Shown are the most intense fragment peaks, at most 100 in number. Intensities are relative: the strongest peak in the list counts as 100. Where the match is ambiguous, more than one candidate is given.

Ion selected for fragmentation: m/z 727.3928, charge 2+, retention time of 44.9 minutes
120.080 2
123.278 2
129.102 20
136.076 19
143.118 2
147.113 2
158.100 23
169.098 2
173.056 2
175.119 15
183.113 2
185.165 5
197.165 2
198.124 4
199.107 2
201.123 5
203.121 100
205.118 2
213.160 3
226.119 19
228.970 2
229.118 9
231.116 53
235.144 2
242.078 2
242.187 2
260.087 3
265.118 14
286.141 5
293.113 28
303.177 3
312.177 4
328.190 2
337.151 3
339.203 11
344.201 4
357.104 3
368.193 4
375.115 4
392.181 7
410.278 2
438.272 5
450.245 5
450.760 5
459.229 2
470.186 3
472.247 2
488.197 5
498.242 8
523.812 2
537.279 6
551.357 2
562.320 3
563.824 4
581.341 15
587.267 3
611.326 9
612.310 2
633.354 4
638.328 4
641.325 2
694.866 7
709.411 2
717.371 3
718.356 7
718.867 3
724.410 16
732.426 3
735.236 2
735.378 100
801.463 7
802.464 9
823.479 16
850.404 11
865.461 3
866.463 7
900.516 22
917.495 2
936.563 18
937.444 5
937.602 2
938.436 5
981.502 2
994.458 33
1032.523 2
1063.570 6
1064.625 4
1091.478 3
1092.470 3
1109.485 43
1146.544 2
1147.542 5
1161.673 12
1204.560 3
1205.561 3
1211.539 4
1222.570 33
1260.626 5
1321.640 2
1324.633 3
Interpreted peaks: 175.119 is y1+ +R, 312.177 is y2+ +H, 498.242 is y4+ +GE, 611.326 is y5+ +L, 724.410 is y6+ +I, 823.479 is y7+ +V, 936.563 is y8+ +L, 1064.625 is y9+ +Q, 1161.673 is y10+ +P, 581.341 is y10++, 293.113 is b2+ +YE, 523.812 is y9-H2O++, 265.118 is a2+, 339.203 is int PQL, 438.272 is int PQLV, 551.357 is int PQLVI, 136.076 is imm. Y
Leading candidate: YEPQLVILGEHR
Confidence: 99%
Not ruled out: none
Modified residues: none
Precursor error: -1.0 ppm
Explained intensity: 22%
Measured neutral mass: 1452.771 Da
Order taken from the database: Y1-E2, G9-E10

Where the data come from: Protease for the digest: trypsin. Precursors were fragmented using HCD; instrument: Orbitrap Exploris 480.